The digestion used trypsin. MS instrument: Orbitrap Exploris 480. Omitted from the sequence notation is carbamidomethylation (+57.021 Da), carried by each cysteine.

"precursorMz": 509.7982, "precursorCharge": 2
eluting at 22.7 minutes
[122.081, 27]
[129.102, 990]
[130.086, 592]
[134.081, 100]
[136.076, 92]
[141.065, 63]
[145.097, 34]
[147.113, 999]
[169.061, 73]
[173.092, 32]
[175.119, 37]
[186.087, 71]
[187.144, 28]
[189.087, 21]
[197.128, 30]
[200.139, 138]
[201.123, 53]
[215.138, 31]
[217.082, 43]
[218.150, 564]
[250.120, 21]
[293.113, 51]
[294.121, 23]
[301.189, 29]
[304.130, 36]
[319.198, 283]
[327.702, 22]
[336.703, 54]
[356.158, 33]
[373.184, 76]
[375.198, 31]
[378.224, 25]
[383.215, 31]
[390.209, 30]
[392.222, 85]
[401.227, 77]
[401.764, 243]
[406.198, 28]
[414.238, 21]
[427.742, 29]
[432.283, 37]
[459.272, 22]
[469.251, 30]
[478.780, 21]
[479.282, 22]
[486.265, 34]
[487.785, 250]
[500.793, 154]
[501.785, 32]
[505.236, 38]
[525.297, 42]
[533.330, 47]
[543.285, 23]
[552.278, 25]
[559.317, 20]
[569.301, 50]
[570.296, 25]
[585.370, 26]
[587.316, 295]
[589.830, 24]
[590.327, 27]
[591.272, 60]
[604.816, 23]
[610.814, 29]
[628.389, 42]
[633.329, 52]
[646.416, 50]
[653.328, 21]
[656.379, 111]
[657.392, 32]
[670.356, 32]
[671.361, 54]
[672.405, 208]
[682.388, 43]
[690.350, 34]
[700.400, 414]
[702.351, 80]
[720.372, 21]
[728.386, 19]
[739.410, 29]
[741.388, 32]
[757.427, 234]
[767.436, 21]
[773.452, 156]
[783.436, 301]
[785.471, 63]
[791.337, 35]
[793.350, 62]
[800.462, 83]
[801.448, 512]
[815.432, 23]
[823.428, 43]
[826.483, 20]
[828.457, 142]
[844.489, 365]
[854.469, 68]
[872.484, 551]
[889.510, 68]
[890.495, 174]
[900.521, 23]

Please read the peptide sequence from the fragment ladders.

The precursor appears at m/z 509.7982 with charge 2+; its neutral mass is 1017.582 Da.

y series, C-terminal residue first, counted from water plus a proton (19.018):
y1 147.113: +128.095 = K
y2 218.150: +71.037 = A
y3 319.198: +101.048 = T
y4 432.283: +113.085 = L/I
y5 533.330: +101.047 = T
y6 646.416: +113.086 = L/I
Subtract the last y ion from the whole peptide (MH+): 372.17 = possibly W + W

The b ions, taken from the N-terminus, build up from a proton (1.007):
b2 217.082: +216.075 = tentatively D + T, or E + S, order unknown
b3 373.184: +156.102 = R
b4 486.265: +113.081 = L/I
b5 587.316: +101.051 = T
b6 700.400: +113.084 = L/I
b7 801.448: +101.048 = T
b8 872.484: +71.036 = A
Subtracting water and the last b ion from MH+: 128.09 = K

From these steps alone: [216.075]RLTLTAK. L stands for leucine or isoleucine, which have the same mass.

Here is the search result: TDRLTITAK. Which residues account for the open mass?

The gap of 216.075 is TD, calculated 216.075.
Its calculated mass is 1017.582 Da, and the precursor gives 1017.582.

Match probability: 99%
Peak labels: 129.102 -> y1-H2O | 130.086 -> y1-NH3 | 145.097 -> internal TA-CO | 147.113 -> y1 | 173.092 -> internal TA | 187.144 -> internal LT-CO | 189.087 -> a2 | 197.128 -> internal LT-H2O | 200.139 -> y2-H2O | 201.123 -> y2-NH3 | 215.138 -> internal LT | 217.082 -> b2 | 218.150 -> y2 | 301.189 -> y3-H2O | 319.198 -> y3 | 356.158 -> b3-NH3 | 373.184 -> b3 | 392.222 -> b7-H2O++ | 401.227 -> b7++ | 401.764 -> y7++ | 427.742 -> b8-H2O++ | 432.283 -> y4 | 459.272 -> y8++ | 486.265 -> b4 | 500.793 -> p-H2O++ | 533.330 -> y5 | 559.317 -> a5 | 569.301 -> b5-H2O | 587.316 -> b5 | 646.416 -> y6 | 672.405 -> a6 | 682.388 -> b6-H2O | 700.400 -> b6 | 773.452 -> a7 | 783.436 -> b7-H2O | 801.448 -> b7 | 844.489 -> a8 | 854.469 -> b8-H2O | 872.484 -> b8 | 900.521 -> y8-NH3